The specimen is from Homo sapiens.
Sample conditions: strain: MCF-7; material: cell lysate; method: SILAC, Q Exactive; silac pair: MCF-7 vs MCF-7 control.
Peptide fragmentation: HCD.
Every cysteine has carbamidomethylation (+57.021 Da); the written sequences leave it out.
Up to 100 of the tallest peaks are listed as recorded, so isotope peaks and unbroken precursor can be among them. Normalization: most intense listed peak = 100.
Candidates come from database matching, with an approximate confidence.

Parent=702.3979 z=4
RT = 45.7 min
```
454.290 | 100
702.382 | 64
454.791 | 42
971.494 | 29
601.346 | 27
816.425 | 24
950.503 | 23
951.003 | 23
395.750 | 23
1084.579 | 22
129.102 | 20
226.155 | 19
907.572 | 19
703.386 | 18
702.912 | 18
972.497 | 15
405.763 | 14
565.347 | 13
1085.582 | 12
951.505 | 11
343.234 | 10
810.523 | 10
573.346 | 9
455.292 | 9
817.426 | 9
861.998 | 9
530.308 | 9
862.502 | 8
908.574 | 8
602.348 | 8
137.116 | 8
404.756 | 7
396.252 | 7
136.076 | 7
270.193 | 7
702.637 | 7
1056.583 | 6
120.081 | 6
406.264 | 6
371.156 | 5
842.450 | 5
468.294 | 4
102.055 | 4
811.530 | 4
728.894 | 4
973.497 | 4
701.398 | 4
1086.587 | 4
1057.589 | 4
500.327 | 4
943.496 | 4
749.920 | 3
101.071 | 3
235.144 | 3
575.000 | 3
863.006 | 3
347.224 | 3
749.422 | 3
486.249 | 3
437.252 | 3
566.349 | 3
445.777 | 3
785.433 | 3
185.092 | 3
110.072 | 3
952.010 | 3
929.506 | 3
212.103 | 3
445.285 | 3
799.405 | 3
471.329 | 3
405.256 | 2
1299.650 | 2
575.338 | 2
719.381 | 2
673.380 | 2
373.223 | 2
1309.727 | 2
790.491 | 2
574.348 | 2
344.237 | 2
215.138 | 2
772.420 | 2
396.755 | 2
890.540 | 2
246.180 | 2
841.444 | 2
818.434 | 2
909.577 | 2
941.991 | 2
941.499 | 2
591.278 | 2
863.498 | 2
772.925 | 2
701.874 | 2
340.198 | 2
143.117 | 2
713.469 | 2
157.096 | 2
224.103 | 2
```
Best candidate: RIPYAPSGEIPKFSLQDPPNKKPKV
Estimated confidence: high, 99%
Elemental formula: C130H208N34O35
Calculated monoisotopic mass: 2805.5541 Da
Backbone bonds with an ion: 16 of 24
Species: Homo sapiens
Measured neutral mass: 2805.562 Da
Residues the ladder does not order: R1-I2, P3-Y4, P6-S7, P11-K12, L15-D17, N20-K21, K24-V25
Peaks accounted for:
m/z 246.180: y2
m/z 343.234: y3
m/z 471.329: y4
m/z 713.469: y6
m/z 810.523: y7
m/z 405.763: y7 2+
m/z 907.572: y8
m/z 454.290: y8 2+
m/z 749.422: y13 2+
m/z 861.998: y15 2+
m/z 575.000: y15 3+
m/z 270.193: b2
m/z 530.308: b4
m/z 601.346: b5
m/z 785.433: b7
m/z 842.450: b8
m/z 971.494: b9
m/z 486.249: b9 2+
m/z 1084.579: b10
m/z 1309.727: b12
m/z 437.252: b12 3+
m/z 728.894: b13 2+
m/z 772.420: b14 2+
m/z 950.503: b17 2+
m/z 890.540: y8-NH3
m/z 445.777: y8-NH3 2+
m/z 941.499: b17-H2O 2+
m/z 573.346: a5
m/z 943.496: a9
m/z 1056.583: a10
m/z 157.096: internal PS-CO
m/z 185.092: internal PS
m/z 212.103: internal PN
m/z 226.155: internal PK
m/z 340.198: internal PNK
m/z 371.156: internal PSGE
m/z 373.223: internal PKF
m/z 468.294: internal PNKK
m/z 565.347: internal PPNKK
m/z 701.398: internal PKFSLQ
m/z 101.071: immonium Q
m/z 102.055: immonium E
m/z 120.081: immonium F
m/z 136.076: immonium Y
m/z 344.237: y3 M+1
m/z 406.264: y7 2+ M+1
m/z 454.791: y8 2+ M+1
m/z 455.292: y8 2+ M+2
m/z 566.349: internal PPNKK M+1
m/z 574.348: a5 M+1
m/z 575.338: y15 3+ M+1
m/z 602.348: b5 M+1
m/z 749.920: y13 2+ M+1
m/z 772.925: b14 2+ M+1
m/z 811.530: y7 M+1
m/z 862.502: y15 2+ M+1
m/z 863.006: y15 2+ M+2
m/z 908.574: y8 M+1
m/z 909.577: y8 M+2
m/z 951.003: b17 2+ M+1
m/z 951.505: b17 2+ M+2
m/z 952.010: b17 2+ M+3
m/z 972.497: b9 M+1
m/z 973.497: b9 M+2
m/z 1057.589: a10 M+1
m/z 1085.582: b10 M+1
m/z 1086.587: b10 M+2